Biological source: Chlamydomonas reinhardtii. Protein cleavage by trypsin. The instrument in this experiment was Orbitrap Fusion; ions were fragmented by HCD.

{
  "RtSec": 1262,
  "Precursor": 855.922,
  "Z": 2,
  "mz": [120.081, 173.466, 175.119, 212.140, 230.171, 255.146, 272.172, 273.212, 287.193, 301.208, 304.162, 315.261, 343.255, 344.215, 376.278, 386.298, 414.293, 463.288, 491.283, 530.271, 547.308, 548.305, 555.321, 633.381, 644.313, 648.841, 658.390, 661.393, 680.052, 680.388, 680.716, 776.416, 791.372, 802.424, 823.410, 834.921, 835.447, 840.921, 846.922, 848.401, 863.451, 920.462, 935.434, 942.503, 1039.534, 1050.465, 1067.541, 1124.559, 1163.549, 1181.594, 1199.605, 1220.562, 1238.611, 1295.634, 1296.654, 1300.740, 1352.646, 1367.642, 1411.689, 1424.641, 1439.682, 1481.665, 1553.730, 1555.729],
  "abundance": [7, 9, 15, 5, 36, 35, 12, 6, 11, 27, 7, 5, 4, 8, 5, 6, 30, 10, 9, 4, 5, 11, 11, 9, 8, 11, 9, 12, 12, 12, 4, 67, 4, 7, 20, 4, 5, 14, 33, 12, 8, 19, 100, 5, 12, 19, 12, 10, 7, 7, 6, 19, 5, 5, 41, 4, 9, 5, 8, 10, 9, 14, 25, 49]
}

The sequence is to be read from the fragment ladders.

Neutral precursor mass: 1709.829 Da, from m/z 855.922 at charge 2+.

y ions read from the C-terminal end; the starting point is water plus a proton (19.018):
y1 175.119: +156.101 = R
y2 272.172: +97.053 = P
y ion 530.271: +258.099 = a mass that would fit E + E
y ion 644.313: +114.042 = a mass that would fit N, or G + G
y ion 791.372: +147.059 = F
y ion 848.401: +57.029 = G
y ion 935.434: +87.033 = S
y ion 1050.465: +115.031 = D
y ion 1163.549: +113.084 = L/I
y ion 1220.562: +57.013 = G
y ion 1367.642: +147.080 = F
Spacing between the final y ion and MH+: 343.19 = a mass that would fit N, or G + G, after taking off the terminal +229.16

In the b series, reading runs from the N-terminus and begins at a proton (1.007):
b1 287.193: +286.186 = G with the terminal +229.16
b2 344.215: +57.022 = G
b3 491.283: +147.068 = F
b4 548.305: +57.022 = G
b5 661.393: +113.088 = L/I
b6 776.416: +115.023 = D
b7 863.451: +87.035 = S
b8 920.462: +57.011 = G
b9 1067.541: +147.079 = F
b10 1124.559: +57.018 = G
b11 1181.594: +57.035 = G
b12 1238.611: +57.017 = G
b13 1295.634: +57.023 = G
b14 1352.646: +57.012 = G
b15 1439.682: +87.036 = S
Remaining mass between the last b ion and MH+ - H2O: 253.14 = a gap (could be P + R, in either order)

The match is [+229.1629]-GGFGLDSGFGGGGGSPR (calculated mass 1709.832 Da). Caveat: nothing in these steps tells L from I.

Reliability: very strong, 99%
Peaks accounted for: y11 = 935.434; b6 = 776.416; tag ion = 230.171; y2-NH3 = 255.146; precursor-H2O²⁺ = 846.922; b8 = 920.462; y14 = 1220.562; y12 = 1050.465; y1 = 175.119; y2 = 272.172; y10 = 848.401; b5 = 661.393; b9 = 1067.541; b4 = 548.305; b1 = 287.193; y16 = 1424.641; a3 = 463.288; b10 = 1124.559; b15 = 1439.682; b3 = 491.283; b14 = 1352.646; b2 = 344.215; b7 = 863.451; a15 = 1411.689; y8 = 644.313; y13 = 1163.549; immonium F = 120.081; b11 = 1181.594; y15 = 1367.642; b13 = 1295.634; b12 = 1238.611; y6 = 530.271; y9 = 791.372